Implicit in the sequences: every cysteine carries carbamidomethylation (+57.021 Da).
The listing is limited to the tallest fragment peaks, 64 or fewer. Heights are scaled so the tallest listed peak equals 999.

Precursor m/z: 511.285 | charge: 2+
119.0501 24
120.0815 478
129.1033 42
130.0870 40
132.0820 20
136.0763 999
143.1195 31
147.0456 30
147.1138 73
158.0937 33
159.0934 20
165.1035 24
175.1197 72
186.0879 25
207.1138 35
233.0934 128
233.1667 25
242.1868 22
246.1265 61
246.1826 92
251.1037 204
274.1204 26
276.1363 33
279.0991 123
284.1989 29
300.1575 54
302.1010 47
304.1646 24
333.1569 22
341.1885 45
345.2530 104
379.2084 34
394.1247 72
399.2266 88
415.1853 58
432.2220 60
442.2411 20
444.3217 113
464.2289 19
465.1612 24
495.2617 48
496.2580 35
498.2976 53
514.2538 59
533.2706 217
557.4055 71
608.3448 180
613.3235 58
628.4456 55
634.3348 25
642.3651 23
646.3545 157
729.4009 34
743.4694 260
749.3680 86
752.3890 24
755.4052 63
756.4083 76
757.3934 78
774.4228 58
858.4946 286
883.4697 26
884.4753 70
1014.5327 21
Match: YDDAIVVVK
Match confidence: very high
Next best: nothing close
Formula: C47H76N10O15
Calculated mass: 1020.5492 Da
Backbone bonds with an ion: 8 of 8
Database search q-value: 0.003
Protein match: Acetylglutamate kinase (argB, A0A3G8M0Z5)
Residues: 25-33
Fragment annotation:
119.0501 24 ?
120.0815 478 ?
129.1033 42 y1-H2O
130.0870 40 y1-NH3
132.0820 20 ?
136.0763 999 imm Y
143.1195 31 ?
147.0456 30 ?
147.1138 73 y1
158.0937 33 ?
159.0934 20 ?
165.1035 24 ?
175.1197 72 ?
186.0879 25 ?
207.1138 35 ?
233.0934 128 ?
233.1667 25 ?
242.1868 22 ?
246.1265 61 ?
246.1826 92 y2
251.1037 204 a2
274.1204 26 ?
276.1363 33 ?
279.0991 123 b2
284.1989 29 int. AIV
300.1575 54 int. DAI
302.1010 47 int. DDA
304.1646 24 ?
333.1569 22 ?
341.1885 45 ?
345.2530 104 y3
379.2084 34 ?
394.1247 72 b3
399.2266 88 int. DAIV
415.1853 58 int. DDAI
432.2220 60 ?
442.2411 20 ?
444.3217 113 y4
464.2289 19 ?
465.1612 24 b4
495.2617 48 ?
496.2580 35 ?
498.2976 53 ?
514.2538 59 ?
533.2706 217 ?
557.4055 71 y5
608.3448 180 ?
613.3235 58 ?
628.4456 55 y6
634.3348 25 ?
642.3651 23 ?
646.3545 157 ?
729.4009 34 ?
743.4694 260 y7
749.3680 86 ?
752.3890 24 ?
755.4052 63 ?
756.4083 76 ?
757.3934 78 ?
774.4228 58 ?
858.4946 286 y8
883.4697 26 ?
884.4753 70 ?
1014.5327 21 ?

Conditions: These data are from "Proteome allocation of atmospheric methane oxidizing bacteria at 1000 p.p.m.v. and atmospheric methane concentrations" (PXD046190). Organisms in this study: Methylocystis rosea SV97 and Methylocapsa palsarum. The study asks how atmospheric methane-oxidizing bacteria adjust their proteome to grow on air. Filter cultures of three strains (Methylocapsa gorgona MG08, Methylocystis rosea SV97, Methylocapsa palsarum NE2) were grown on air (~1.9 p.p.m.v. CH4) for seven months or on ~1000 p.p.m.v. CH4 in air for two weeks. Their proteomes were compared by label-free LC-MS/MS. The sample: strain: MG08; material: cells from filter culture. The digesting enzyme was trypsin. Measured on Orbitrap Exploris 480 (HCD).